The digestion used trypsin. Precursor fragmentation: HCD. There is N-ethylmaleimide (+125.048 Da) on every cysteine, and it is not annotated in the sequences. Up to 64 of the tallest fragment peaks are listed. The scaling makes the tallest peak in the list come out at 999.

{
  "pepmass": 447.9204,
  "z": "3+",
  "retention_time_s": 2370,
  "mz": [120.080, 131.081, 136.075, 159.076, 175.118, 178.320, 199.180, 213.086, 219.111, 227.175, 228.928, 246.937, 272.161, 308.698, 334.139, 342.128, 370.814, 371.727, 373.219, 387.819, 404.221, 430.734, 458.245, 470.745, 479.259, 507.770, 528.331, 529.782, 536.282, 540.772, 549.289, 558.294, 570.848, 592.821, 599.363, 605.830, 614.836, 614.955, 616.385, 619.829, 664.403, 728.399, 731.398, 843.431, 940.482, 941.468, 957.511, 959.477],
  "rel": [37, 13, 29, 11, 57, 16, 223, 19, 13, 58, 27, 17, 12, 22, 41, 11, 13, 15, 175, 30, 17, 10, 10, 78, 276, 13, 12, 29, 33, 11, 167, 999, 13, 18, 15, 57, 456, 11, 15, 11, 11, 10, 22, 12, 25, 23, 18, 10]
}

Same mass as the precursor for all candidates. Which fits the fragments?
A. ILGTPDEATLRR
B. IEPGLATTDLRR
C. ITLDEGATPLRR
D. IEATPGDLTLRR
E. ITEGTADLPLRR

It is A, ILGTPDEATLRR. Matched b and y fragment ions: 11 for A, 2 for B, 3 for C, 2 for D and 2 for E.

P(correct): 99%
Fragment assignments:
mz,ion
131.081,int. GT-CO
159.076,int. GT
175.118,y1
199.180,a2
213.086,int. PD
227.175,b2
272.161,int. LGT
308.698,y5^2
342.128,int. PDE
373.219,y6^2
430.734,y7^2
470.745,y8-NH3^2
479.259,y8^2
529.782,y9^2
549.289,y10-H2O^2
558.294,y10^2
599.363,y5-NH3
605.830,y11-H2O^2
614.836,y11^2
616.385,y5
728.399,y6-NH3
843.431,y7-NH3
940.482,y8-NH3
957.511,y8